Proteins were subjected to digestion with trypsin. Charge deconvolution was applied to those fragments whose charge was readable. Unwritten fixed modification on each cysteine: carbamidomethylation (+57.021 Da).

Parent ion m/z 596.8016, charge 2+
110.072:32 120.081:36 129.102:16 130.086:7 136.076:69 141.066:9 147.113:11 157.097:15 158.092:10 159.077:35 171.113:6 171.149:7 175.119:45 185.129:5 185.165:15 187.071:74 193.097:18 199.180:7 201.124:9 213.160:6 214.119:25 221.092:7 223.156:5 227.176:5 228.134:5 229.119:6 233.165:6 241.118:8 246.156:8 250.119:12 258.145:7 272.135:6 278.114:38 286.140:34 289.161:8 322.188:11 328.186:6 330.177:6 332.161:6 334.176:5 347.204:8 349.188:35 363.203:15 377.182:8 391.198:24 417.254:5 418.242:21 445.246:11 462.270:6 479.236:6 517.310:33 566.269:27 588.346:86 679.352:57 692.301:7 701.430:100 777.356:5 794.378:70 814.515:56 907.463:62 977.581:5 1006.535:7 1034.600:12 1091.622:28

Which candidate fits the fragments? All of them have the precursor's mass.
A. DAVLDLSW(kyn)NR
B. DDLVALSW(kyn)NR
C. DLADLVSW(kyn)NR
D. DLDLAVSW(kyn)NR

A.

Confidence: probable, 90%
Identified fragments:
mz,ion
158.092,y1-NH3
159.077,a2
175.119,y1
187.071,b2
258.145,a3
272.135,y2-NH3
286.140,b3
289.161,y2
328.186,VLD internal
391.198,LSW(kyn) internal
479.236,y3
566.269,y4
679.352,y5
777.356,y6-NH3
794.378,y6
907.463,y7
1006.535,y8